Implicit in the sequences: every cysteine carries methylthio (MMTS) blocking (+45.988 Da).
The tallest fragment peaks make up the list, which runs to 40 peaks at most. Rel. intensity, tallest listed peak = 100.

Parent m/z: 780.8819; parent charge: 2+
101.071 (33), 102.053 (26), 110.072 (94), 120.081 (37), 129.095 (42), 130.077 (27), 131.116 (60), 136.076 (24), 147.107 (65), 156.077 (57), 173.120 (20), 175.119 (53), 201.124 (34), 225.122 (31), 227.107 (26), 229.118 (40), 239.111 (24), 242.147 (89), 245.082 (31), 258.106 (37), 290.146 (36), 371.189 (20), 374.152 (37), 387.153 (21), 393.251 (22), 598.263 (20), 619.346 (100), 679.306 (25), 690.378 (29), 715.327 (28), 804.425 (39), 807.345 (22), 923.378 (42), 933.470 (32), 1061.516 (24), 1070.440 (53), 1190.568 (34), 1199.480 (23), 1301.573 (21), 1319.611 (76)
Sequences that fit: {"IQEEQENAPEFVK": "99%"}
Molecular formula: C68H105N17O25; Bond coverage: 8 of 12; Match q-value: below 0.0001; Protein: Family with sequence similarity 107 member B (FAM107B, A0A8V0XQT8); Position in protein: 306-318; Order not fixed by the main ion series: I1-Q2, P9-E10, F11-K13
Fragment matches:
101.071 33 immonium Q
102.053 26 unassigned
110.072 94 unassigned
120.081 37 immonium F
129.095 42 unassigned
130.077 27 unassigned
131.116 60 unassigned
136.076 24 unassigned
147.107 65 unassigned
156.077 57 unassigned
173.120 20 unassigned
175.119 53 unassigned
201.124 34 unassigned
225.122 31 b2-NH3
227.107 26 unassigned
229.118 40 unassigned
239.111 24 unassigned
242.147 89 b2
245.082 31 unassigned
258.106 37 unassigned
290.146 36 unassigned
371.189 20 b3
374.152 37 unassigned
387.153 21 internal QEE
393.251 22 y3
598.263 20 unassigned
619.346 100 y5
679.306 25 unassigned
690.378 29 y6
715.327 28 y12-H2O++
804.425 39 y7
807.345 22 unassigned
923.378 42 unassigned
933.470 32 y8
1061.516 24 y9
1070.440 53 unassigned
1190.568 34 y10
1199.480 23 unassigned
1301.573 21 unassigned
1319.611 76 y11

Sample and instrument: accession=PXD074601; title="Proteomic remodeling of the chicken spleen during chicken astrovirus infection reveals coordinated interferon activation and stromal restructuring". The sample was obtained from Gallus gallus. Experimental condition: strain: specific-pathogen-free White Leghorn; material: spleen; time: 4 days post-infection. Proteins were proteolysed with trypsin. Data acquired on Q Exactive.